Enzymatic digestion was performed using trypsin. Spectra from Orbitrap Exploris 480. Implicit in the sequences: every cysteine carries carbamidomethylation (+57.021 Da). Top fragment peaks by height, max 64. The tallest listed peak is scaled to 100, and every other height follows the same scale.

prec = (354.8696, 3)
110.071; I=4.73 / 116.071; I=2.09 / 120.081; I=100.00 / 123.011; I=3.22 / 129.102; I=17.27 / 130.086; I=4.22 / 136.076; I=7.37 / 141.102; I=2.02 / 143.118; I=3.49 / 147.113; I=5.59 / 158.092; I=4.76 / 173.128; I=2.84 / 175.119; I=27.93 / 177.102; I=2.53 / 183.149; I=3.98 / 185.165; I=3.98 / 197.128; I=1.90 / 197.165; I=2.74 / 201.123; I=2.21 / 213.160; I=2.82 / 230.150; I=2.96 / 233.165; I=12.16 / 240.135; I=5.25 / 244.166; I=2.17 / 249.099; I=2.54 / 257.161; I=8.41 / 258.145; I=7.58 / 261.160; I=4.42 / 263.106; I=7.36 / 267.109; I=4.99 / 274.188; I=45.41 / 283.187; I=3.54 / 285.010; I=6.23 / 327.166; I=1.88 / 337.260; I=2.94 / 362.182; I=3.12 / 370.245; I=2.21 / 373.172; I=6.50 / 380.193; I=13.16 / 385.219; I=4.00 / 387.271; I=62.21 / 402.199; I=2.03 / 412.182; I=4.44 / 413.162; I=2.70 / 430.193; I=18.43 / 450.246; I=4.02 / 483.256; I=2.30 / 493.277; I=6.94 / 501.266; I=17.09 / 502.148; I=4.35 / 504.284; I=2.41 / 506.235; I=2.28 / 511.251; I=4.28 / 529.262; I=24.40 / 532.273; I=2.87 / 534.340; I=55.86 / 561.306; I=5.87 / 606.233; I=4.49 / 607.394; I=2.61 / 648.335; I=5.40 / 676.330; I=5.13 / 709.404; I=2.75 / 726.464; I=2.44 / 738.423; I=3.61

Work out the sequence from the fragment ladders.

Precursor at m/z 354.8696 and 3+, hence neutral mass 1061.587 Da.

y ladder as read from the C-terminus, with water plus a proton (19.018) as the base:
y1 175.119: +156.101 = R
y2 274.188: +99.069 = V
y3 387.271: +113.083 = L/I
y4 534.340: +147.069 = F
Delta mass, final y ion to intact peptide (MH+): 528.25 = a gap, left open

The b ladder begins at 1.007 (a proton) and is read from the N-terminus:
b2 258.145: +257.138 = a gap that could be E + K, or R + T
b3 373.172: +115.027 = D
b4 430.193: +57.021 = G
b5 529.262: +99.069 = V
b6 676.330: +147.068 = F
Step from the final b ion to the whole peptide (MH+ - H2O): 368.25 = a gap, left open

Partial sequence: <257.138>DGVFLVR. Mass does not tell L from I, so L stands for either.

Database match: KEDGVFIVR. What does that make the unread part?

257.138 Da is KE, whose residues add up to 257.138.
Whole peptide: calculated 1061.587 Da, measured 1061.587.

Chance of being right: 99%
Ion assignments: 120.081 is F immonium, 387.271 is y3, 534.340 is y4, 274.188 is y2, 175.119 is y1, 529.262 is b5, 430.193 is b4, 501.266 is a5, 233.165 is int. FI-28, 257.161 is y2-17, 258.145 is b2, 373.172 is b3, 648.335 is a6, 240.135 is b2-18, 676.330 is b6, 158.092 is y1-17, 412.182 is b4-18, 261.160 is int. FI, 511.251 is b5-18, 185.165 is int. IV-28, 230.150 is a2, 213.160 is int. IV, 370.245 is y3-17, 402.199 is a4